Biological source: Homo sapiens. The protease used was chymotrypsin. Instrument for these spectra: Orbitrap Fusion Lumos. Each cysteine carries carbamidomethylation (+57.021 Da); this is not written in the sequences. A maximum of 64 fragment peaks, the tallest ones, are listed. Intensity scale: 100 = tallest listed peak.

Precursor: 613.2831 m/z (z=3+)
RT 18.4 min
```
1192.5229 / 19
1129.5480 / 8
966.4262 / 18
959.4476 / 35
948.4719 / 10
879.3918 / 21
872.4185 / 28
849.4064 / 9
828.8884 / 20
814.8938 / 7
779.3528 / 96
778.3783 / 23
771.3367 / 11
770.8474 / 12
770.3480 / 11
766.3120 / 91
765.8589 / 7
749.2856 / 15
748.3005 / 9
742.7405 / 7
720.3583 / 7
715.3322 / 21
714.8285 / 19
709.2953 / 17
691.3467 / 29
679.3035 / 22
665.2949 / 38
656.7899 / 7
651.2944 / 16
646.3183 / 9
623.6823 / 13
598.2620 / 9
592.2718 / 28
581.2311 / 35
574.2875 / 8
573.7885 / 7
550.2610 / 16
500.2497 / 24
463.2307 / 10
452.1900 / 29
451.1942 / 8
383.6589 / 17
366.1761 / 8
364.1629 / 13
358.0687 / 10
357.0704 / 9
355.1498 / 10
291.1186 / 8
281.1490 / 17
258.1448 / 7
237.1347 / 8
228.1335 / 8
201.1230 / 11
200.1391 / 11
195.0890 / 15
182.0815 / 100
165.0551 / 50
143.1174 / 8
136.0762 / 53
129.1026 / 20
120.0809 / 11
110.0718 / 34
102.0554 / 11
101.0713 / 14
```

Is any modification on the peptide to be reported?
No, none to report.

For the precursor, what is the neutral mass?
In daltons, 1836.827, from (m/z − 1.00728) × 3.

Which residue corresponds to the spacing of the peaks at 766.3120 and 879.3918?
The spacing comes out at 113.0798. That corresponds to leucine or isoleucine (L/I), residue mass 113.0841.

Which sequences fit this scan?
HGQEEQGLSPEHVEVY
Assignment confidence: 99%

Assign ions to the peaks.
101.0713 -> imm. Q; 102.0554 -> imm. E; 110.0718 -> imm. H; 136.0762 -> imm. Y; 182.0815 -> y1; 195.0890 -> b2; 201.1230 -> LS internal; 237.1347 -> HV internal; 258.1448 -> GLS internal; 281.1490 -> y2; 291.1186 -> b5++; 355.1498 -> b6++; 364.1629 -> PEH internal; 366.1761 -> EHV internal; 383.6589 -> b7++; 451.1942 -> SPEH internal; 452.1900 -> b4; 463.2307 -> PEHV internal; 581.2311 -> b5; 592.2718 -> PEHVE internal; 646.3183 -> y5; 656.7899 -> b12-NH3++; 665.2949 -> b12++; 709.2953 -> b6; 714.8285 -> b13++; 715.3322 -> b13++ isotope; 748.3005 -> b7-H2O; 749.2856 -> b7-NH3; 766.3120 -> b7; 770.3480 -> b14-H2O++; 770.8474 -> b14-NH3++; 779.3528 -> b14++; 828.8884 -> b15++; 872.4185 -> y7; 879.3918 -> b8; 959.4476 -> y8; 966.4262 -> b9; 1129.5480 -> y10; 1192.5229 -> b11

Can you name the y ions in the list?
y1, y2, y5, y7, y8 and y10.

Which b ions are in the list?
b2, b4, b5, b6, b7, b8, b9, b11, b12, b13, b14 and b15.

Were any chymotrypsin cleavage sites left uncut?
Missed sites: 1, after L8.